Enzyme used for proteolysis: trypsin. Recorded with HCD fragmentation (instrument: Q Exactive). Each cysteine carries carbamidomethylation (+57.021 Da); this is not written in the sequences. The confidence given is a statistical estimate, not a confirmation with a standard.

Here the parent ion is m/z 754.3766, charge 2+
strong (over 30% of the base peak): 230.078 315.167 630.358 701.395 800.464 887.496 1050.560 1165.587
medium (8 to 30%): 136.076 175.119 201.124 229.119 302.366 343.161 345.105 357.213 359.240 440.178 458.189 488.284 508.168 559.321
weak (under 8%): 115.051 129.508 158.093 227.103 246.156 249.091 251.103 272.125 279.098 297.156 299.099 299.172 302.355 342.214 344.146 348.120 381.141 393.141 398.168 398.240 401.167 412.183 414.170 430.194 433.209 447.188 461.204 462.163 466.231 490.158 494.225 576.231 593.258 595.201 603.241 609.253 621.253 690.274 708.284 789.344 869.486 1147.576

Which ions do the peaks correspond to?
* 175.119 = y1 +R
* 246.156 = y2 +A
* 359.240 = y3 +L
* 488.284 = y4 +E
* 559.321 = y5 +A
* 630.358 = y6 +A
* 701.395 = y7 +A
* 800.464 = y8 +V
* 887.496 = y9 +S
* 1050.560 = y10 +Y
* 1165.587 = y11 +D
* 115.051 = b2 +GG
* 230.078 = b3 +D
* 343.161 = b4 +I
* 458.189 = b5 +D
* 621.253 = b6 +Y
* 708.284 = b7 +S
* 158.093 = y1-NH3
* 342.214 = y3-NH3
* 869.486 = y9-H2O
* 1147.576 = y11-H2O
* 440.178 = b5-H2O
* 603.241 = b6-H2O
* 690.274 = b7-H2O
* 789.344 = b8-H2O
* 315.167 = a4
* 430.194 = a5
* 593.258 = a6
* 201.124 = int. DI-CO
* 229.119 = int. DI
* 251.103 = int. YS
* 272.125 = int. AAE
* 279.098 = int. DY
* 344.146 = int. DID
* 401.167 = int. GDID
* 136.076 = immonium Y

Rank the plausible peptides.
GGDIDYSVAAAELAR (prob. 99%)

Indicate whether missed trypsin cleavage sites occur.
It has none.

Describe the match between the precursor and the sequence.
The deviation from the calculated m/z of 754.3730 is +4.8 ppm.

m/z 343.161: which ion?
m/z 343.161 is assigned as b4, that is, the first 4 residues (GGDI), charge 1+.

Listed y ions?
y1, y2, y3, y4, y5, y6, y7, y8, y9, y10 and y11.